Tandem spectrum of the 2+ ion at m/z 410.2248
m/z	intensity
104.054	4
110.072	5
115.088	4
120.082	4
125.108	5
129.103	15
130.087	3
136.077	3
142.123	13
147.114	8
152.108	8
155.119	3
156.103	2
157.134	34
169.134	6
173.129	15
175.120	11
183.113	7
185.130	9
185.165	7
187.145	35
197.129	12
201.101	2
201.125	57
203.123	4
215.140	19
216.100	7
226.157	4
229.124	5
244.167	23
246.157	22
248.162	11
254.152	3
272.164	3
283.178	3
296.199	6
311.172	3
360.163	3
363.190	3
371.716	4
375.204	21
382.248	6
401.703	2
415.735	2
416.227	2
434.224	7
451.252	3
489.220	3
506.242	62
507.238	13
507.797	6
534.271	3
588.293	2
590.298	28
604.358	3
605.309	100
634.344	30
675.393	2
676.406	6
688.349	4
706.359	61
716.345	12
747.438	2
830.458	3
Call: LTVMEAR
ID confidence: firm, 99%
Next best: none found
Molecular formula: C34H62N10O11S
Precursor mass error: +3.7 ppm
Backbone bonds with an ion: 6 of 6
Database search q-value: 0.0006
From protein: Aldehyde oxidase and xanthine dehydrogenase, a/b hammerhead domain protein (DEACI_0281, A0A8S0W9Y3)
Protein positions: 299-305
Neutral mass: 818.435 Da
Residues whose order the peaks leave open: none
What each peak is: 104.054 -> immonium M, 173.129 -> int TV-28, 175.120 -> y1, 183.113 -> int TV-18, 187.145 -> a2, 197.129 -> b2-18, 201.125 -> int TV, 215.140 -> b2, 246.157 -> y2, 296.199 -> b3-18, 360.163 -> int VME, 375.204 -> y3, 489.220 -> y4-17, 506.242 -> y4, 605.309 -> y5, 688.349 -> y6-18, 706.359 -> y6

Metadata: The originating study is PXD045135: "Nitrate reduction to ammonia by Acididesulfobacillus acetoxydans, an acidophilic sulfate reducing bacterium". Sample: Acididesulfobacillus acetoxydans. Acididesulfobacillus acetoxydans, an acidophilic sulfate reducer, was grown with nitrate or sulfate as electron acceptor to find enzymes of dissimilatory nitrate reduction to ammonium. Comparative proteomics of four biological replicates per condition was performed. The digest was prepared with trypsin. Spectra were acquired by HCD fragmentation; the instrument was Orbitrap Exploris 480.